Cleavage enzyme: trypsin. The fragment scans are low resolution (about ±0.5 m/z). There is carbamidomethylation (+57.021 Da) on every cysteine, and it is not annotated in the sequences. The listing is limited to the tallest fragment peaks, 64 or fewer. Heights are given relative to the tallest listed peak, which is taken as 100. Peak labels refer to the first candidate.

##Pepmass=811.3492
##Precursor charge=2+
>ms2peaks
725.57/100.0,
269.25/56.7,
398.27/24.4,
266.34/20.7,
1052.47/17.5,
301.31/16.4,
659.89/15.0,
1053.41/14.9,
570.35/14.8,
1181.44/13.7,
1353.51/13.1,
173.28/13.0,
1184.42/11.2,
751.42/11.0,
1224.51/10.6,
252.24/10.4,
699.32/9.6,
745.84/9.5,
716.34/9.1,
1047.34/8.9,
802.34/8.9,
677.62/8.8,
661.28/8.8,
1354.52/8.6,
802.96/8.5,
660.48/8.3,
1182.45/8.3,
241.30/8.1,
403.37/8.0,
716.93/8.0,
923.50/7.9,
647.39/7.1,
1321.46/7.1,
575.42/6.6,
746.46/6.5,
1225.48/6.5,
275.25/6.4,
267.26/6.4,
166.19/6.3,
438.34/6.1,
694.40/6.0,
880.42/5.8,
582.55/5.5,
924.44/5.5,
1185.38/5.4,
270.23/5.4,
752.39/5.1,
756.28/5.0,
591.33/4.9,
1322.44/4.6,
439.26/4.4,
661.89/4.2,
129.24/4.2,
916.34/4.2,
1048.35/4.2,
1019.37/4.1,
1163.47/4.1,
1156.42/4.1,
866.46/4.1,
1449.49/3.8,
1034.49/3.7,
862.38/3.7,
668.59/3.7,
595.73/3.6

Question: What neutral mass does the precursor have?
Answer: 1620.684 Da, found by subtracting 1.00728 from the m/z and multiplying the difference by 2.

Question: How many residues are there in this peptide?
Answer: Residues: 15.

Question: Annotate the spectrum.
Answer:
- 173.28: y2
- 301.31: y3
- 438.34: y4
- 575.42: y5
- 866.46: y8
- 923.50: y9
- 1052.47: y10
- 1224.51: y12
- 1353.51: y13
- 677.62: y13++
- 745.84: y14++
- 269.25: b2
- 398.27: b3
- 570.35: b5
- 699.32: b6
- 756.28: b7
- 1047.34: b10
- 1184.42: b11
- 1321.46: b12
- 661.28: b12++
- 1449.49: b13
- 725.57: b13++
- 694.40: y6-H2O
- 751.42: y7-H2O
- 1034.49: y10-H2O
- 241.30: a2
- 802.34: p-H2O++
- 924.44: y9 isotope
- 1048.35: b10 isotope
- 1053.41: y10 isotope
- 1185.38: b11 isotope
- 1225.48: y12 isotope
- 1322.44: b12 isotope
- 1354.52: y13 isotope

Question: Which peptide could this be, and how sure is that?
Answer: MHEGDEGPGHHHKPG (prob. 99%)